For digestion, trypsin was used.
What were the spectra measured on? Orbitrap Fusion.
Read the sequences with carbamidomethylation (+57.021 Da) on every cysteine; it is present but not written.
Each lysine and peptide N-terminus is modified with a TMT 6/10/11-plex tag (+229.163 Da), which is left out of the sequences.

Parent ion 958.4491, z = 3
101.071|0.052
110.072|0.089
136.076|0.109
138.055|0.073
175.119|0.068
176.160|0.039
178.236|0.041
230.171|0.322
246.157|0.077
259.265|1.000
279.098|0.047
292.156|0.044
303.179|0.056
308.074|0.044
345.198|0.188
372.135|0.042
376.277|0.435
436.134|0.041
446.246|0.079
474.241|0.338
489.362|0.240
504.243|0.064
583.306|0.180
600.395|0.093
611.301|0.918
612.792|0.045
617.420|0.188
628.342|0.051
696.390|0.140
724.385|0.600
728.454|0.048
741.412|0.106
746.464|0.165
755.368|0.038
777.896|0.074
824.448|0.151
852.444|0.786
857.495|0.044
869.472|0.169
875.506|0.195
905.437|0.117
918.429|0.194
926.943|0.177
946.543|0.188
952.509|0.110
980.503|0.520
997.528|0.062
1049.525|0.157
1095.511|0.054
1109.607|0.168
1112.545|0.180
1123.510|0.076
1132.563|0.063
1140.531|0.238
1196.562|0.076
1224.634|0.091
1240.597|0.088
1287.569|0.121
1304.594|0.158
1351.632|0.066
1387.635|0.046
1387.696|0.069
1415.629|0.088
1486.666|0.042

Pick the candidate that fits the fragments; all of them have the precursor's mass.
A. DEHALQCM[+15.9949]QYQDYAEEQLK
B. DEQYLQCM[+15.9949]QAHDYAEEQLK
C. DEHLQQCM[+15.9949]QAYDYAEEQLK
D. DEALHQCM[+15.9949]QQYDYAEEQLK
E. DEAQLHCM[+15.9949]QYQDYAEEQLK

The answer is DEHLQQCM[+15.9949]QAYDYAEEQLK, option C. The b and y ion matches total 11 for A, 10 for B, 19 for C, 12 for D and 10 for E.

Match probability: 0.99
Ion assignments: imm Q = 101.071, imm H = 110.072, imm Y = 136.076, tag ion = 230.171, int(YD) = 279.098, int(CM[+15.9949]) = 308.074, b1 = 345.198, y1 = 376.277, int(QCM[+15.9949]) = 436.134, a2 = 446.246, b2 = 474.241, y2 = 489.362, a3 = 583.306, y3-17 = 600.395, b3 = 611.301, y3 = 617.420, a4 = 696.390, b4 = 724.385, y4-18 = 728.454, y4 = 746.464, a5 = 824.448, b5 = 852.444, y5-18 = 857.495, y5 = 875.506, y6 = 946.543, a6 = 952.509, b6 = 980.503, y7 = 1109.607, a7 = 1112.545, b7-17 = 1123.510, b7 = 1140.531, y8 = 1224.634, b8 = 1287.569, b9-64 = 1351.632, a9 = 1387.635, y9 = 1387.696, b9 = 1415.629, b10 = 1486.666